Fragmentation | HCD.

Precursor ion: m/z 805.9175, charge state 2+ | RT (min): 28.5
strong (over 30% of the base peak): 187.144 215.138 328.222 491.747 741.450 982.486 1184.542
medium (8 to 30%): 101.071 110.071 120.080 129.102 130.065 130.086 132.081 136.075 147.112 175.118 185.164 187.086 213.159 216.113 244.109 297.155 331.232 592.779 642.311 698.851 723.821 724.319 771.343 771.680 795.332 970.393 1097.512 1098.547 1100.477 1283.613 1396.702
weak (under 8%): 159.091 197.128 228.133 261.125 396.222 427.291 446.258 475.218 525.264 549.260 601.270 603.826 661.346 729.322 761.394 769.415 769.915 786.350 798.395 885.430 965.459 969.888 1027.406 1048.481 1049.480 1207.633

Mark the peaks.
immonium H (110.071) | y1 (175.118) | internal IV-CO (185.164) | a2 (187.144) | b2-H2O (197.128) | internal IV (213.159) | b2 (215.138) | b3 (328.222) | b4 (427.291) | y8 2+ (491.747) | y9 2+ (549.260) | y10 2+ (592.779) | y11 2+ (642.311) | y5 (661.346) | y12 2+ (698.851) | y6 (798.395) | y7 (885.430) | y8-NH3 (965.459) | y8 (982.486) | y9 (1097.512) | y10 (1184.542) | y11 (1283.613) | y12 (1396.702)

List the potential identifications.
- TIIVSDPSHC[Carbamidomethyl]NVLR | 99%